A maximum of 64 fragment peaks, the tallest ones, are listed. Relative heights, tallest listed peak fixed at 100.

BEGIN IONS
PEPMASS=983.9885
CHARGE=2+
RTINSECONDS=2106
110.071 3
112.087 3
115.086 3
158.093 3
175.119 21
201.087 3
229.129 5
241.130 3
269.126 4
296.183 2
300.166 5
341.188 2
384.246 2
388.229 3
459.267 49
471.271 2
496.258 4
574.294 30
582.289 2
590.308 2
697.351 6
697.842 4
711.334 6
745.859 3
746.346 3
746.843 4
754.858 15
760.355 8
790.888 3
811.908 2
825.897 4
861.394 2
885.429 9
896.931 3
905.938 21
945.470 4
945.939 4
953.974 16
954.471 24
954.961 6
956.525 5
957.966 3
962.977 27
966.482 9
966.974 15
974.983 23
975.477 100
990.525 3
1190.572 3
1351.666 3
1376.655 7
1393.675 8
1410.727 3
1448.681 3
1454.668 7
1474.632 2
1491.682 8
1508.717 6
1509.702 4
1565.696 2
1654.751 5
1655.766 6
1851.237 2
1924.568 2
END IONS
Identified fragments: 175.12: y1; 388.23: y4; 459.27: y5; 574.29: y6; 760.36: y8; 1454.67: y16; 1654.75: y18; 905.94: y19^2+; 384.25: b3; 1393.68: b14; 697.35: b14^2+; 1508.72: b15; 754.86: b15^2+; 825.90: b17^2+; 896.93: b19^2+; 158.09: y1-NH3; 229.13: y2-NH3; 300.17: y3-NH3; 1565.70: y17-H2O; 296.18: b2-NH3; 496.26: b4-NH3; 990.53: b10-NH3; 1376.66: b14-NH3; 1491.68: b15-NH3; 745.86: b15-H2O^2+; 746.35: b15-NH3^2+; 974.98: parent-H2O^2+; 975.48: parent-NH3^2+; 201.09: int AE; 112.09: imm R-NH3; 746.84: b15-NH3^2+ isotope; 1655.77: y18 isotope
Proposed peptides:
1. RRAEAAID[-18.0106]AAAEADDAAAAR - 75%
2. RRAEAAIDAAAE[-18.0106]ADDAAAAR - 5%

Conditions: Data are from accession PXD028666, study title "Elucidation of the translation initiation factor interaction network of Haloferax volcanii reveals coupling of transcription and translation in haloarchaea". Sample source (organism): Haloferax volcanii. Conditions of this sample: material: cytoplasmic extract, nickel affinity eluate; extract: His6-tag co-affinity isolation, tryptic digest. Proteins were digested with trypsin. Spectra from LTQ Orbitrap Velos, fragmentation method HCD.